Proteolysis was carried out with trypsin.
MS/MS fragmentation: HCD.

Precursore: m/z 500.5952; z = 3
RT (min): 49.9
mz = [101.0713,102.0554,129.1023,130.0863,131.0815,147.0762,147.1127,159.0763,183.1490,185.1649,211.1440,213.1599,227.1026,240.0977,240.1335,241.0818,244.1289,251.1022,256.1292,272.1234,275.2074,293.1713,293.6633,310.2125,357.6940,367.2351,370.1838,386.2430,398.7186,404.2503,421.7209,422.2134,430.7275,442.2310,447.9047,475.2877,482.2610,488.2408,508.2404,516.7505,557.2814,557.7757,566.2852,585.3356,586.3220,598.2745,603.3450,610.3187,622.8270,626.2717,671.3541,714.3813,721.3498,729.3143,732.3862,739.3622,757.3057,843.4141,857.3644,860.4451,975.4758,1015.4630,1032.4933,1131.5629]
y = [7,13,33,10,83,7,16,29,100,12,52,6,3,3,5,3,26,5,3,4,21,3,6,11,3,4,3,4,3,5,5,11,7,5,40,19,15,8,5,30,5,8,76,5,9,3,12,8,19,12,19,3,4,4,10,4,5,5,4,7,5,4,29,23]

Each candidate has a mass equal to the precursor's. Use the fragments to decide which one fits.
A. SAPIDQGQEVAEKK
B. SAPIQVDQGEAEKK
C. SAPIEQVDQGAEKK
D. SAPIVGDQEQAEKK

Choice D (SAPIVGDQEQAEKK). The counts of b and y ions that match are 10 for A, 10 for B, 10 for C and 18 for D.

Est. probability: 0.99
Fragment assignments:
147.1127 → y1
275.2074 → y2
404.2503 → y3
475.2877 → y4
603.3450 → y5
732.3862 → y6
860.4451 → y7
430.7275 → y7 2+
975.4758 → y8
488.2408 → y8 2+
1032.4933 → y9
516.7505 → y9 2+
1131.5629 → y10
566.2852 → y10 2+
622.8270 → y11 2+
671.3541 → y12 2+
447.9047 → y12 3+
159.0763 → b2
256.1292 → b3
129.1023 → y1-H2O
130.0863 → y1-NH3
386.2430 → y3-H2O
585.3356 → y5-H2O
586.3220 → y5-NH3
293.1713 → y5-H2O 2+
293.6633 → y5-NH3 2+
714.3813 → y6-H2O
357.6940 → y6-H2O 2+
843.4141 → y7-NH3
421.7209 → y7-H2O 2+
422.2134 → y7-NH3 2+
1015.4630 → y9-NH3
508.2404 → y9-NH3 2+
557.2814 → y10-H2O 2+
557.7757 → y10-NH3 2+
131.0815 → a2
183.1490 → PI-CO internal
185.1649 → IV-CO internal
211.1440 → PI internal
213.1599 → IV internal
272.1234 → VGD internal
310.2125 → PIV internal
367.2351 → PIVG internal
482.2610 → PIVGD internal
610.3187 → PIVGDQ internal
101.0713 → imm Q
102.0554 → imm E